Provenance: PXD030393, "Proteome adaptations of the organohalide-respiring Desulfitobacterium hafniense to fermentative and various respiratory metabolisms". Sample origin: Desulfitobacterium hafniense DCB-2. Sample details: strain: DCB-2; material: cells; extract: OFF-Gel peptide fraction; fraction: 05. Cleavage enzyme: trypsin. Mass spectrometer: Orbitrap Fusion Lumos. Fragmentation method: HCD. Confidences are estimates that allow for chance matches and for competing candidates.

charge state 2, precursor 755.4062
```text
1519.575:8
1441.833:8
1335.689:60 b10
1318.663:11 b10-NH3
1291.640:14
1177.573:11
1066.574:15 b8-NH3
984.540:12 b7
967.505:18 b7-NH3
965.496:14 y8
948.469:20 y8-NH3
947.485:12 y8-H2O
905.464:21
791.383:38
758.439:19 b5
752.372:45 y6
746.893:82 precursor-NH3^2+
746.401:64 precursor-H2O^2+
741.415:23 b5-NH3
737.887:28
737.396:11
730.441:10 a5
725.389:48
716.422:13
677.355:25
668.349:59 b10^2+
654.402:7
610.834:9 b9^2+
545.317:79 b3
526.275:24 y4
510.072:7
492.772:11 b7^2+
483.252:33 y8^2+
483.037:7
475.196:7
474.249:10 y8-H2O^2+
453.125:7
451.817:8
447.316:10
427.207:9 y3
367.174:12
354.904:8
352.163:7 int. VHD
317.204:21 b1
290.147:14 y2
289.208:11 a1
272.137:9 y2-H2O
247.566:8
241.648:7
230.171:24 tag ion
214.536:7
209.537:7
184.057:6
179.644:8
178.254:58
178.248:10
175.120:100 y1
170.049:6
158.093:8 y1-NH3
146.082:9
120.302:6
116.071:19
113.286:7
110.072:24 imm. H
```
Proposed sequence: [TMT6plex]-SIDGRPEVHDR
Estimated confidence: confident
Other contenders: none in contention
Formula: C60[13C]4H105N20[15N]O21
Error: +5.3 ppm
Share of listed intensity explained: 65%
Cleavages seen: 7 of 10
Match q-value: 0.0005
Species: Desulfitobacterium hafniense
Observed mass: 1508.798 Da
Order not shown by the fragments: I2-D3, G4-R5, P6-E7